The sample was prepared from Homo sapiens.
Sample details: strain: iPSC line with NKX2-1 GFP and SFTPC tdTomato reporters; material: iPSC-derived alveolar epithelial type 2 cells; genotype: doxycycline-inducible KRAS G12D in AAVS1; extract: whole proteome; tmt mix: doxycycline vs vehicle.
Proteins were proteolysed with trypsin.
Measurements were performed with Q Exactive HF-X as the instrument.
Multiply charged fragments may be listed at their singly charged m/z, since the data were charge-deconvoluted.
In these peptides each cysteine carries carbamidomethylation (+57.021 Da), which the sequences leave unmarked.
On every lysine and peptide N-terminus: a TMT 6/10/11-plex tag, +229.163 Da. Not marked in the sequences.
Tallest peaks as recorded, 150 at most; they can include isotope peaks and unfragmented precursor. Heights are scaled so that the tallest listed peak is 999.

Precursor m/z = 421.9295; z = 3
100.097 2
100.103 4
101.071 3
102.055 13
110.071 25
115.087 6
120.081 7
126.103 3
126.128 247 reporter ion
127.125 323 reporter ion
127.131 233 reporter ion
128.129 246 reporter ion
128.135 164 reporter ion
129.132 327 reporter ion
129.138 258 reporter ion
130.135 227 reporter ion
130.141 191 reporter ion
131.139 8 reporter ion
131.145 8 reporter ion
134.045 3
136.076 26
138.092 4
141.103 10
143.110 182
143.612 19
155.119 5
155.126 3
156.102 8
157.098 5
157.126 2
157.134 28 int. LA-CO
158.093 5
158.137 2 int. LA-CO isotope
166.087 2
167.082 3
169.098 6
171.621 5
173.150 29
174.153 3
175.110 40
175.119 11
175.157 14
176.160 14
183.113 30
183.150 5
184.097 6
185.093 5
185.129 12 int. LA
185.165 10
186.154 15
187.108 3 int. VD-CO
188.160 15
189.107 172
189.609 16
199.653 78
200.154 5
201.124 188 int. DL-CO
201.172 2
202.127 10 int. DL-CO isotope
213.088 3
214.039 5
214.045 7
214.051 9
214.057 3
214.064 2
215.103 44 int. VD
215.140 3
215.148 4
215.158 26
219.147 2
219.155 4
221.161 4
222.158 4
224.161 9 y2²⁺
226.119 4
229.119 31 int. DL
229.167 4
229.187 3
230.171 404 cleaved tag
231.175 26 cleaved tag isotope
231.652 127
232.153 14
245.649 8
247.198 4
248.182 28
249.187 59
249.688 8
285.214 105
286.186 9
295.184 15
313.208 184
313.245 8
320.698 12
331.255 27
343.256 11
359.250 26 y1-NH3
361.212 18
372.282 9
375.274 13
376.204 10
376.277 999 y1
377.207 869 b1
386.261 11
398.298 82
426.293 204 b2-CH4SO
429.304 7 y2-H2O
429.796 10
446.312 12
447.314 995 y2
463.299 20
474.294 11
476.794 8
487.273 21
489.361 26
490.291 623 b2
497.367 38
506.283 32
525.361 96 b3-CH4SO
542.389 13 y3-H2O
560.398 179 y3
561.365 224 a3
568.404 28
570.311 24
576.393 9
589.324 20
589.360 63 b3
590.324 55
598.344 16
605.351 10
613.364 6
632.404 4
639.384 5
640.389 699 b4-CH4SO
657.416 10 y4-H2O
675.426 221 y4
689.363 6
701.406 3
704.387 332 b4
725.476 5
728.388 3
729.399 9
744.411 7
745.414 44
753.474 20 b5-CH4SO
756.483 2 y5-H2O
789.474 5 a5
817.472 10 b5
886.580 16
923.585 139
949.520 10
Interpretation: M(ox)LVDLAK [0.99]
Modified residues: oxidation on M1; Elemental formula: C51[13C]8H104N10[15N]2O15S; Share of listed intensity explained: 79%; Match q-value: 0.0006; Observed mass: 1262.767 Da; Stretches of unproven order: none